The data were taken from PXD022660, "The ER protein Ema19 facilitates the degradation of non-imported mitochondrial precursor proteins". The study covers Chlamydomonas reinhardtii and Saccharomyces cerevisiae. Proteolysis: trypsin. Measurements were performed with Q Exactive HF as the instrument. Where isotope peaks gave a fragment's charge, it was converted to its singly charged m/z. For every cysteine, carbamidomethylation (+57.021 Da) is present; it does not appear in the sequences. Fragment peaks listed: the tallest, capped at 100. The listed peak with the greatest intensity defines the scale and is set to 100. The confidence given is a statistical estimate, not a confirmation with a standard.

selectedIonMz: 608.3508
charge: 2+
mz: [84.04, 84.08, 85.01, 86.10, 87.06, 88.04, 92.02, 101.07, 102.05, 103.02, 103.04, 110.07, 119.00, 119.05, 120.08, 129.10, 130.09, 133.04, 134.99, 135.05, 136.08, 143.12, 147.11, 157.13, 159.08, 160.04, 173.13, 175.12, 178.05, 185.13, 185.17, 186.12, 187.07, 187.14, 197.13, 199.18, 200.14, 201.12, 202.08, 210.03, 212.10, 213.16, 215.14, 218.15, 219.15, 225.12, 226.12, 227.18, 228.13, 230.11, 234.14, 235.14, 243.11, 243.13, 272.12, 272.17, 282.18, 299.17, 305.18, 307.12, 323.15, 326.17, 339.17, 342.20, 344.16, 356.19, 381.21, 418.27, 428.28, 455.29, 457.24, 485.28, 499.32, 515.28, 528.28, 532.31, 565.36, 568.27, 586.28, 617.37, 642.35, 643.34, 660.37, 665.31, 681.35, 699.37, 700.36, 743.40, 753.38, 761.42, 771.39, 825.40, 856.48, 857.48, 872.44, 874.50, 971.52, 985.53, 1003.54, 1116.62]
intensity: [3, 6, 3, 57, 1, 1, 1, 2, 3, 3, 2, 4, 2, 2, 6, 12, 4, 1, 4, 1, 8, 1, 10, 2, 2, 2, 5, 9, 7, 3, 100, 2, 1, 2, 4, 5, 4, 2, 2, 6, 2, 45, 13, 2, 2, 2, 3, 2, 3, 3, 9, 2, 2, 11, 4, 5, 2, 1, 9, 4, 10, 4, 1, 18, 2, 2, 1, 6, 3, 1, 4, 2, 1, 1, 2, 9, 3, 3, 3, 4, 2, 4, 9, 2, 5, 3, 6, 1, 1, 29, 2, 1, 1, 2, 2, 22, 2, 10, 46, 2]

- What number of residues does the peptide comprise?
  The peptide has 11 residues.

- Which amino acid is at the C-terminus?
  The residue is lysine (K).

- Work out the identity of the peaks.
  m/z 147.11: y1 +K
m/z 234.14: y2 +S
m/z 305.18: y3 +A
m/z 418.27: y4 +L
m/z 532.31: y5 +N
m/z 660.37: y6 +Q
m/z 761.42: y7 +T
m/z 381.21: y7(2+)
m/z 874.50: y8 +L
m/z 1003.54: y9 +E
m/z 213.16: b2 +VI
m/z 342.20: b3 +E
m/z 455.29: b4 +L
m/z 129.10: y1-H2O
m/z 130.09: y1-NH3
m/z 515.28: y5-NH3
m/z 642.35: y6-H2O
m/z 643.34: y6-NH3
m/z 743.40: y7-H2O
m/z 857.48: y8-NH3
m/z 985.53: y9-H2O
m/z 185.17: a2
m/z 157.13: LA-CO internal
m/z 159.08: AS internal
m/z 185.13: LA internal
m/z 187.14: LT-CO internal
m/z 197.13: LT-H2O internal
m/z 200.14: NL-CO internal
m/z 212.10: TQ-H2O internal
m/z 215.14: LT internal
m/z 225.12: IE-H2O internal
m/z 228.13: NL internal
m/z 230.11: TQ internal
m/z 243.11: QN internal
m/z 243.13: IE internal
m/z 299.17: NLA internal
m/z 344.16: TQN internal
m/z 457.24: LTQN internal
m/z 84.04: immonium E-H2O
m/z 84.08: immonium K-NH3
m/z 86.10: immonium L/I
m/z 87.06: immonium N
m/z 101.07: immonium Q
m/z 102.05: immonium E

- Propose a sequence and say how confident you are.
  VIELTQNLASK
Confidence: confident, 99%

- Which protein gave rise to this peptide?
  Myosin-2 (MYO2, P19524, Saccharomyces cerevisiae), residues 947 to 957.

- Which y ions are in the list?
  y1, y2, y3, y4, y5, y6, y7, y8 and y9.